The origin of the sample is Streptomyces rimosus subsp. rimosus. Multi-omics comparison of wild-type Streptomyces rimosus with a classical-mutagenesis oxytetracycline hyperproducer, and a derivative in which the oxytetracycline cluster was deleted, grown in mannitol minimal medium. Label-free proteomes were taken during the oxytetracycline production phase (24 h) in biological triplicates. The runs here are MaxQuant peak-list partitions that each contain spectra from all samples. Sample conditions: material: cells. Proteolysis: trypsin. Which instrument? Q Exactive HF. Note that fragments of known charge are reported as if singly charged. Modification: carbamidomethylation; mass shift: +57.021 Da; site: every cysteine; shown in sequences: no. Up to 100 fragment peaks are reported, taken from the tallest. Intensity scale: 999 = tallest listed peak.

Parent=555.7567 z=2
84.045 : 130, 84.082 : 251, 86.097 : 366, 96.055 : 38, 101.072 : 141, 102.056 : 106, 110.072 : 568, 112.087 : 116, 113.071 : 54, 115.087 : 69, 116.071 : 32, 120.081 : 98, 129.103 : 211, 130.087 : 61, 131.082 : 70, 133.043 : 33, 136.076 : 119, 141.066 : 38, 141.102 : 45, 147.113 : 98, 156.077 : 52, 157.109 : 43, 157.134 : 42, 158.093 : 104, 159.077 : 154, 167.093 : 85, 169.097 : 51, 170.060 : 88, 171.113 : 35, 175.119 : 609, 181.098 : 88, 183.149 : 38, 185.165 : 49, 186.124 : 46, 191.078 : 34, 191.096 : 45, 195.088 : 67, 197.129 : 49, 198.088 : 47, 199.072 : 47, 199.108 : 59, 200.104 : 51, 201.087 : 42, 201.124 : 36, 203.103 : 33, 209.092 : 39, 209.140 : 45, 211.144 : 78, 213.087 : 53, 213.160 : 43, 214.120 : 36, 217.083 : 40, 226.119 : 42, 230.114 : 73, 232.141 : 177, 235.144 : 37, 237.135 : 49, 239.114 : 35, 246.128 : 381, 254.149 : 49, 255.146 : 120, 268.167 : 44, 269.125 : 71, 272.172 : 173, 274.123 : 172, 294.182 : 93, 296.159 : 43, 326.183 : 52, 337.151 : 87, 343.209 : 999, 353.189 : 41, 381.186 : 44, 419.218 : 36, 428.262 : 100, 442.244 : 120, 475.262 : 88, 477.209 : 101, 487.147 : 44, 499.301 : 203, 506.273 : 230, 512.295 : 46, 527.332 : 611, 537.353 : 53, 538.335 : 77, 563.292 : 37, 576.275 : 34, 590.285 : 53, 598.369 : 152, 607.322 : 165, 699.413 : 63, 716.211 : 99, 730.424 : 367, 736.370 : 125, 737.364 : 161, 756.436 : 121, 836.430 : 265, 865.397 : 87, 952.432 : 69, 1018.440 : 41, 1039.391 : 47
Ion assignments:
m/z 175.119: y_1 +R
m/z 506.273: y_4 +PSF
m/z 607.322: y_5 +T
m/z 736.370: y_6 +E
m/z 952.432: y_8 +SE
m/z 159.077: b_2 +TG
m/z 157.109: y_1-H2O
m/z 158.093: y_1-NH3
m/z 141.066: b_2-H2O
m/z 131.082: a_2
m/z 84.045: immonium E-H2O
m/z 102.056: immonium E
m/z 112.087: immonium R-NH3
m/z 120.081: immonium F
Peptide candidates: {"TGSEETPSFR": 0.99}
Chemical formula: C46H71N13O19
Calculated mass: 1109.4989 Da
Matched intensity: 18%
Bonds covered: 5 of 9
Protein's organism: Streptomyces rimosus
Neutral mass: 1109.499 Da
Residues the ladder does not order: T1-G2, S3-E4, P7-F9